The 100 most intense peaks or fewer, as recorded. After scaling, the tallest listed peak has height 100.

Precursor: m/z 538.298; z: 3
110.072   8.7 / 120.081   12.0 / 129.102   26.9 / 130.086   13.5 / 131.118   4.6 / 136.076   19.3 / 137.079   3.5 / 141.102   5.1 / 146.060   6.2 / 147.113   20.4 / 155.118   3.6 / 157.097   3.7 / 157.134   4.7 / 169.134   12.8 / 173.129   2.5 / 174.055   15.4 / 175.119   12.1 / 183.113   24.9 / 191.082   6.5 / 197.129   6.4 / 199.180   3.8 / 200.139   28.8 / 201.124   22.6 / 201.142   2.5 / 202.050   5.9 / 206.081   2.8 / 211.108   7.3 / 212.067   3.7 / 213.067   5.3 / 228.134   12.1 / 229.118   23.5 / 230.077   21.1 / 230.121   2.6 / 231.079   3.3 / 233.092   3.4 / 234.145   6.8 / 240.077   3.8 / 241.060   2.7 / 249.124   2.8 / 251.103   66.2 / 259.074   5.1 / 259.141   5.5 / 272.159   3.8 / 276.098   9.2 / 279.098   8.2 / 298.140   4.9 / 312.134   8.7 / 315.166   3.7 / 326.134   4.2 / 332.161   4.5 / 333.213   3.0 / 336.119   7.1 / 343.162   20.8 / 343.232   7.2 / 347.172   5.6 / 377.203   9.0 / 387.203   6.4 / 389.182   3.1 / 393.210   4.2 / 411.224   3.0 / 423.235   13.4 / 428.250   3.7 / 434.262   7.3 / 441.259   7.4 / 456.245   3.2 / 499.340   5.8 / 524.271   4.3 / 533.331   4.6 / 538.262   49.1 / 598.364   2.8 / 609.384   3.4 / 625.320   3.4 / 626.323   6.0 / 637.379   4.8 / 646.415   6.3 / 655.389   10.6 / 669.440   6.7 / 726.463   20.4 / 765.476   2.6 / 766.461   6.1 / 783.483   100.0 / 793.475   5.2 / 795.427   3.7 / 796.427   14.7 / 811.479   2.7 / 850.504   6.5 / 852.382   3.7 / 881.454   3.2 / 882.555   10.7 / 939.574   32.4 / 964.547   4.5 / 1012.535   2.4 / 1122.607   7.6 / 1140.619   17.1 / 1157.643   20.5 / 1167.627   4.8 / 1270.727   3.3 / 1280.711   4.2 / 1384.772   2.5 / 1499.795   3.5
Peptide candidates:
  LDNIW[Dioxidation]GVGGGIRPVK (highly likely, 90%)
Chemical formula: C72H117N21O21 | Monoisotopic mass: 1611.8733 Da | Observed mass: 1611.872 Da | Residues the ladder does not order: G10-I11, P13-V14
Fragment matches:
129.102 y1-18
130.086 y1-17
147.113 y1
201.124 a2
211.108 b2-18
228.134 int GGI
229.118 b2
230.121 b2 iso1
315.166 a3
326.134 b3-17
343.162 b3
343.232 y3
389.182 int IW[Dioxidation]G
428.250 a4
456.245 b4
499.340 y4
669.440 y6
726.463 y7
766.461 y8-17
783.483 y8
882.555 y9
939.574 y10
1140.619 y11-17
1157.643 y11
1270.727 y12
1384.772 y13
1499.795 y14

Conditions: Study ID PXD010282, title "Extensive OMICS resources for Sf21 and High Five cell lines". The study's record names Spodoptera frugiperda and Trichoplusia ni. Conditions of this sample: strain: Sf21; material: cells; extract: tryptic peptides, high pH reversed-phase prefractionated; method: MaxQuant Andromeda peak list, HCD FTMS. Enzymatic digestion was performed using trypsin. Peaks come from MaxQuant's processed lists, in which most multiply charged fragments are given as 1+.